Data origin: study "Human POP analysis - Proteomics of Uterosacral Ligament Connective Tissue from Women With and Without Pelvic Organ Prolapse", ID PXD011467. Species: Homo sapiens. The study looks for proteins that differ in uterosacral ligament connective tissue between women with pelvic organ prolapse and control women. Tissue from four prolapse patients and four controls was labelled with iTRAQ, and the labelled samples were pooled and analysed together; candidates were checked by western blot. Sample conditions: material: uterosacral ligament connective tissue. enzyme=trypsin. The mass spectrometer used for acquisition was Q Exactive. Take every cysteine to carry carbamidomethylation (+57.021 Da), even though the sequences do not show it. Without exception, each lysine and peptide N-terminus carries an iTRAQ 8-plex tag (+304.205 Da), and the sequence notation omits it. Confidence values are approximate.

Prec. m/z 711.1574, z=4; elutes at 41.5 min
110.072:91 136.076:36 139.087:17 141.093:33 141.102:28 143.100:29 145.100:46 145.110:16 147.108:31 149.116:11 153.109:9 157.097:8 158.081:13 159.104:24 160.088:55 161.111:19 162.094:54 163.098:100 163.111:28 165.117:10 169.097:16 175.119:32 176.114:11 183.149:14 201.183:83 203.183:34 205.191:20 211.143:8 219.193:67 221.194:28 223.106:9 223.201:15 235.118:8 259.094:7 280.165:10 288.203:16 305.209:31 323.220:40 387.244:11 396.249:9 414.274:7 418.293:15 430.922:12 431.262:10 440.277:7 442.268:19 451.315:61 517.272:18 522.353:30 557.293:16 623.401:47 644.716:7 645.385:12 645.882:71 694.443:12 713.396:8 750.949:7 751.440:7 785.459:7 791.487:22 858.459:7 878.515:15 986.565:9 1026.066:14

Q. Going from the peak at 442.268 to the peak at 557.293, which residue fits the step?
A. The peaks are 115.025 apart, matching aspartate (D) with residue mass 115.027.

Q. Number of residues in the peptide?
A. A total of 18 residues.

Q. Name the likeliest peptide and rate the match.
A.
1. HDTSLKPISVSYNPATAK (99%)

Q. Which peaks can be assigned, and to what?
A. 110.072: imm H; 136.076: imm Y; 305.209: whole tag; 387.244: y5-H2O(2+); 396.249: y5(2+); 414.274: a1; 430.922: b6(3+); 442.268: b1; 451.315: y1; 522.353: y2; 557.293: b2; 623.401: y3; 645.882: b6(2+); 694.443: y4; 750.949: b8(2+); 785.459: b9-H2O(2+); 791.487: y5; 858.459: b5; 878.515: b11-H2O(2+); 1026.066: b13(2+)

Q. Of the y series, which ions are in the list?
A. y1, y2, y3, y4 and y5.

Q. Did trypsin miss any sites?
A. The peptide contains none.

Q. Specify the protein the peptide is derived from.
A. Carbonic anhydrase 1 (CA1, P00915), residues 41 to 58.

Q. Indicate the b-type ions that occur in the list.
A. b1, b2, b5, b6, b8 and b13.